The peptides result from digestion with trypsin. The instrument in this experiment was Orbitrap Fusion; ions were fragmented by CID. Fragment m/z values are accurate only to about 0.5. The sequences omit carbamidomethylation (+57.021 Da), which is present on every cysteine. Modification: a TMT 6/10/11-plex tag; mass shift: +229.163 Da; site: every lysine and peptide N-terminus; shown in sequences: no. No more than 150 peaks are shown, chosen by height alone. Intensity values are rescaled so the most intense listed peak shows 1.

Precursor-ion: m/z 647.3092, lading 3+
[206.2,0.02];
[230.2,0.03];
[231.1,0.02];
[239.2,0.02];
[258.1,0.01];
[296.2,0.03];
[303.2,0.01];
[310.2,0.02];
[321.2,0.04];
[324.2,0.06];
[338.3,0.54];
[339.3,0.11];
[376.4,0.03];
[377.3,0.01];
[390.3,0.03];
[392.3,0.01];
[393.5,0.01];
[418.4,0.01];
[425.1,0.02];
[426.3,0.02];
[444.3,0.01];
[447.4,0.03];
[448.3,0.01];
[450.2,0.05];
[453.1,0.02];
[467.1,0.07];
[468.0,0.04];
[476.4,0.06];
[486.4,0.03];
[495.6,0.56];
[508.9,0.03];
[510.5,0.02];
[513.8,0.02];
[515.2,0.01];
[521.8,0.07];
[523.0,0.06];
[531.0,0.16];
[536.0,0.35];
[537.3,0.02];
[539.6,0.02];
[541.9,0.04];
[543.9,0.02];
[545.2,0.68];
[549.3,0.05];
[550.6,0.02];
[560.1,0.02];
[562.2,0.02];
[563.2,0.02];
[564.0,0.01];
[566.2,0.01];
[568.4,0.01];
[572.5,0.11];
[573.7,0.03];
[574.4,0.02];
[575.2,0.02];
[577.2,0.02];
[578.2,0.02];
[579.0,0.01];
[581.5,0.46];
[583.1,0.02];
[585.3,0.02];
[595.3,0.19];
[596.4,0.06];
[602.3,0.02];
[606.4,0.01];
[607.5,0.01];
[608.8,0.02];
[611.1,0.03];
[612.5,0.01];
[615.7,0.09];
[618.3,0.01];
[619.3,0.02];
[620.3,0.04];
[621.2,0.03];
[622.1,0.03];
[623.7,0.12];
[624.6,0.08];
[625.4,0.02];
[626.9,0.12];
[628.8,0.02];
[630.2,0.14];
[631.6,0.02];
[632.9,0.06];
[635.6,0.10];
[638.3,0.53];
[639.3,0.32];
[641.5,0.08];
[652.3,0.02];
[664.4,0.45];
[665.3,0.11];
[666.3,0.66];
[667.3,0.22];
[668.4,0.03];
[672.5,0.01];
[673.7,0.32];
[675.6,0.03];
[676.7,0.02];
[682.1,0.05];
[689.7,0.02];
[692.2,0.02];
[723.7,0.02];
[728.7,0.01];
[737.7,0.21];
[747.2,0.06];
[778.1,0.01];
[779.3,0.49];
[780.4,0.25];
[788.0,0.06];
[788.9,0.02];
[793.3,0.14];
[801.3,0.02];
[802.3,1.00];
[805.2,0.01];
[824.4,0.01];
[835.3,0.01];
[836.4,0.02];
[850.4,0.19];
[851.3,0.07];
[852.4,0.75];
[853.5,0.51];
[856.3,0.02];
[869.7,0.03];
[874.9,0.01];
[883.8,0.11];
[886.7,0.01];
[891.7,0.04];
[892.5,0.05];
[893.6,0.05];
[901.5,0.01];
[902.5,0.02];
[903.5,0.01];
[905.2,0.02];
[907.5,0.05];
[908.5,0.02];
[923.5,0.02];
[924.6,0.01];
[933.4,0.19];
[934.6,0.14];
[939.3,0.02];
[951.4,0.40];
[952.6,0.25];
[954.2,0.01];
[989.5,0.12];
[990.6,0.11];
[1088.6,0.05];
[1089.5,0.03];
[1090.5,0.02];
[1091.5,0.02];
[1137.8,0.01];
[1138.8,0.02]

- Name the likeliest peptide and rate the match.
  GYVDDATHWAQEYR (confidence 0.99)

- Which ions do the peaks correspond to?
  b12++ at 802.3, y6+ at 852.4, y5+ at 666.3, y7++ at 495.6, y2+ at 338.3, b9++ at 638.3, y6+ M+1 at 853.5, b5+ at 779.3, y9++ at 581.5, b4+ at 664.4, b7+ at 951.4, b8-H2O++ at 536.0, b10++ at 673.7, b5+ M+1 at 780.4, b7+ M+1 at 952.6, y5+ M+1 at 667.3, b7-H2O+ at 933.4, b6+ at 850.4, y4+ at 595.3, b7-H2O+ M+1 at 934.6, y10-NH3++ or y10-H2O++ at 630.2, y7+ at 989.5, b13++ at 883.8, b4+ M+1 at 665.3, b6+ M+1 at 851.3, y4+ M+1 at 596.4, b3+ at 549.3, b8+ at 1088.6, b8+ M+1 at 1089.5

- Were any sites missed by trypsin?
  No missed cleavages.

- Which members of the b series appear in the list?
  b3, b4, b5, b6, b7, b8, b9, b10, b12 and b13.